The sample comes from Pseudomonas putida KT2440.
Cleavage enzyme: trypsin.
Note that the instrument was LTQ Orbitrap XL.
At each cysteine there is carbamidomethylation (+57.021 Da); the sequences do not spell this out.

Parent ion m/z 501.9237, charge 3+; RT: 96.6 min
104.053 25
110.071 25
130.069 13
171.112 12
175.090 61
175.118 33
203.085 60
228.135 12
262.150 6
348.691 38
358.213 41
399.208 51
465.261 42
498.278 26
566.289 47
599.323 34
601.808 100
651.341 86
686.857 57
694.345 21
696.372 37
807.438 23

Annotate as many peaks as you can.
601.808 y(11)++, 651.341 y(12)++, 175.090 a(2)+, 203.085 b(2)+, 686.857 y(13)++, 566.289 y(10)++, 465.261 y(8)++, 358.213 y(6)++, 175.118 y(1)+, 104.053 M immonium, 171.112 int AV

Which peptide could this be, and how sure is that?
MAVASDVDAAELRR
ID confidence: confident, 99%

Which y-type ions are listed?
y1, y6, y8, y10, y11, y12 and y13.

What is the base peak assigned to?
The peak at m/z 601.808 is y(11)++: the last 11 residues (ASDVDAAELRR), charge 2+.

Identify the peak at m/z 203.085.
m/z 203.085: b(2)+, the first 2 residues (MA), charge 1+.

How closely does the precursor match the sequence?
Theoretical m/z = 501.9243, thus error = -1.2 ppm.